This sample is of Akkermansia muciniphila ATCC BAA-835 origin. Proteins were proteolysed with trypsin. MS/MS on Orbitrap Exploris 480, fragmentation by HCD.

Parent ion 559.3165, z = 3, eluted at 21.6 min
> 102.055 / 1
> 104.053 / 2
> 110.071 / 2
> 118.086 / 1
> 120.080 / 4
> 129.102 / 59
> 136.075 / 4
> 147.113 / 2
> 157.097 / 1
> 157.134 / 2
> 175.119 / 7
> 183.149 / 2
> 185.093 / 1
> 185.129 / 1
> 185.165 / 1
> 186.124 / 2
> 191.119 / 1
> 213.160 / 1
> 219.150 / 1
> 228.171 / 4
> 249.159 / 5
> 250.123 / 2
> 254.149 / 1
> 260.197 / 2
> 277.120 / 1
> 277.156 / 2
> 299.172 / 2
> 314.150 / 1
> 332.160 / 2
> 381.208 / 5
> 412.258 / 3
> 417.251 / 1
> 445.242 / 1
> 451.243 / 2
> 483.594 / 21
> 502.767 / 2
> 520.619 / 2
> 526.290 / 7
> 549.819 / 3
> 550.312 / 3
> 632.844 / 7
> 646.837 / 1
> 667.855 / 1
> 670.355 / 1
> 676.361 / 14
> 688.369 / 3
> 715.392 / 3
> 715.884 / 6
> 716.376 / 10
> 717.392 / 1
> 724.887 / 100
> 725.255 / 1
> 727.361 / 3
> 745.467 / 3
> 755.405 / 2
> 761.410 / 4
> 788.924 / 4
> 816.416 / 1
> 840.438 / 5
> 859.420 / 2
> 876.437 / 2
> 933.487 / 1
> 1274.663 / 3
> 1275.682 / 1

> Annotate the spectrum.
- y1+ +R, 175.119
- y6+, 761.410
- y6++, 381.208
- y7+ +D, 876.437
- y8++ +K, 502.767
- y10++ +FL, 632.844
- y11++ +S, 676.361
- y11+++, 451.243
- y12++ +P, 724.887
- y12+++, 483.594
- y13+++ +K, 526.290
- b2+ +VK, 228.171
- b4+ +PS, 412.258
- y9-H2O++, 550.312
- y11-NH3++, 667.855
- y12-H2O++, 715.884
- y12-NH3++, 716.376
- internal PS-CO, 157.097
- internal PS, 185.093
- internal PSF-H2O, 314.150
- internal PSF, 332.160
- internal PSFL, 445.242
- internal PSFLKD, 688.369
- imm. E, 102.055
- imm. M, 104.053
- imm. F, 120.080

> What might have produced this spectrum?
  VKPSFLKDMEAVRR - high